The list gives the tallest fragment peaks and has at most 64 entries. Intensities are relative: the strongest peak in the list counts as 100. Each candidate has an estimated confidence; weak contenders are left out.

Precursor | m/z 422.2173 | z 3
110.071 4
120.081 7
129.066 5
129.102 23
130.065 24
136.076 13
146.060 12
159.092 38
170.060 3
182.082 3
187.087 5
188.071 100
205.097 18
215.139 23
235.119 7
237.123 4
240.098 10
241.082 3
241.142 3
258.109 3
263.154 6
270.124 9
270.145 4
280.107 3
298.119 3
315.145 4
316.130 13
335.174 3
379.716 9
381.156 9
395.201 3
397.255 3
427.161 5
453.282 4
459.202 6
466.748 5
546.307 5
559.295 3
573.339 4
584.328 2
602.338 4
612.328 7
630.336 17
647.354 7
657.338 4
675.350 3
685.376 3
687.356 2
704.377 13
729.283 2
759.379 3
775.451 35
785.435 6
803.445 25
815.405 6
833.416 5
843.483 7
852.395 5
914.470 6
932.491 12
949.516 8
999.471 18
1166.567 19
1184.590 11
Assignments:
y1	205.10
b5	546.31
b6	647.35
b7	704.38
b8	803.45
b9	932.49
b9++	466.75
y1-H2O	187.09
y2-H2O	315.15
y2-NH3	316.13
b4-H2O	397.26
b7-NH3	687.36
b8-H2O	785.44
b9-H2O	914.47
a8	775.45
imm. W	159.09
Putative peptide: KSKAMTGVEQW [99%]
Molecular formula: C55H89N15O17S
Monoisotopic mass: 1263.6282 Da
Precursor mass error: +1.5 ppm
Cleavages seen: 6 of 10
Species: Homo sapiens
Measured neutral mass: 1263.630 Da
Residues the ladder does not order: K1-M5

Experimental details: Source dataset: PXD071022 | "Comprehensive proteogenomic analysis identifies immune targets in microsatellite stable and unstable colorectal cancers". Derived from Homo sapiens. Sample details: material: primary tumor tissue (colon); clinical group: colorectal adenocarcinoma; extract: HLA class I peptides (W6/32 immunoprecipitation). Data were acquired on peptides that had not been treated with a protease. MS instrument: Orbitrap Ascend.